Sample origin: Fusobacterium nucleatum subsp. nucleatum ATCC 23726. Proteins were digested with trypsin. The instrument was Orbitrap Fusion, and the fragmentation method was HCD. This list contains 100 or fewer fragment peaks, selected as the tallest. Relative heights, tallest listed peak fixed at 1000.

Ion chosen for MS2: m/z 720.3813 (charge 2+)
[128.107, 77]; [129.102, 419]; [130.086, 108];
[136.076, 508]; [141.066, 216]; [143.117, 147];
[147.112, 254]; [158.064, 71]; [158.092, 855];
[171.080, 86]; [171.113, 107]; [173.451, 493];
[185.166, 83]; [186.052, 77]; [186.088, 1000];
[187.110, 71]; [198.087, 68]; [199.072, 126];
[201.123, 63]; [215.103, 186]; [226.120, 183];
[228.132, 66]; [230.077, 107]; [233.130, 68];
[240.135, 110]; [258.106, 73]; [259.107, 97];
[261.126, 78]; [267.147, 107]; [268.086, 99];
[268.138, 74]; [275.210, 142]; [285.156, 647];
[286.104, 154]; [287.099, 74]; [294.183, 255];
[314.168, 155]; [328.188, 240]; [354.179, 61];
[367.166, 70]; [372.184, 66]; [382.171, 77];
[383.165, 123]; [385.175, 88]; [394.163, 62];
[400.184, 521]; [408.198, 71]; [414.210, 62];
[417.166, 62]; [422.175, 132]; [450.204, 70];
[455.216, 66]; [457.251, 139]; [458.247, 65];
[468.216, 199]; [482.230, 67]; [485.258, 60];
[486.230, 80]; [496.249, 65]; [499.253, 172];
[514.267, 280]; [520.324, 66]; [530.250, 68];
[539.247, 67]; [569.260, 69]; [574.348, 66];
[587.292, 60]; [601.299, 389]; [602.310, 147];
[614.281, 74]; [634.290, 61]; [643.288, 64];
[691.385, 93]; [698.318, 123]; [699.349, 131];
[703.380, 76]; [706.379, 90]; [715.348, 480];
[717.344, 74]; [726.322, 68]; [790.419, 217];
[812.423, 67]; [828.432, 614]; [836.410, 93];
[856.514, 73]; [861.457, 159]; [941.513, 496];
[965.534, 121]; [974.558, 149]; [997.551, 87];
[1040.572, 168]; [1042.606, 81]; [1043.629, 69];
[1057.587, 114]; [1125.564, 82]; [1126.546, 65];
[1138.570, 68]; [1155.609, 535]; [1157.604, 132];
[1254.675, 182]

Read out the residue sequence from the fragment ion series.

The precursor has m/z 720.3813 and charge 2+, which gives a neutral mass of 1438.748 Da.

y ladder from the C-terminus, baseline water + proton = 19.018:
y1 147.112: +128.094 = K
y2 294.183: +147.071 = F
y3 457.251: +163.068 = Y
y4 514.267: +57.016 = G
y5 601.299: +87.032 = S
y6 715.348: +114.049 = N
y7 828.432: +113.084 = L/I
y8 941.513: +113.081 = L/I
y9 1040.572: +99.059 = V
y10 1155.609: +115.037 = D
y11 1254.675: +99.066 = V
Spacing between the final y ion and MH+: 185.08 = a gap (could be A + N, or G + Q, in either order)

The b series goes from the N-terminus, and its starting value is a proton (1.007):
b2 186.088: +185.081 = a gap (could be A + N, or G + Q, in either order)
b3 285.156: +99.068 = V
b4 400.184: +115.028 = D
b5 499.253: +99.069 = V

From these steps alone: [gap 185.081]VDVLLNSGYFK. L stands for leucine or isoleucine, which have the same mass.

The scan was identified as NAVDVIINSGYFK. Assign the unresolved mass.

185.081 Da is NA, whose residues add up to 185.080.
Peptide mass: 1438.746 Da (calculated).

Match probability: 99%
Fragment annotation: b2 at 186.09, a2 at 158.09, b3 at 285.16, y7 at 828.43, y10 at 1155.61, b4 at 400.18, Y immonium at 136.08, y8 at 941.51, y6 at 715.35, y1-H2O at 129.10, y5 at 601.30, y4 at 514.27, y2 at 294.18, y1 at 147.11, internal-DVI at 328.19, internal-VD at 215.10, y11 at 1254.68, b5 at 499.25, y9 at 1040.57, internal-AV-CO at 143.12, y3 at 457.25, y6-NH3 at 698.32, y1-NH3 at 130.09, b3-H2O at 267.15, internal-AV at 171.11, internal-NSG at 259.11, b4-H2O at 382.17, internal-VD-CO at 187.11, y10-NH3 at 1138.57, b5-NH3 at 482.23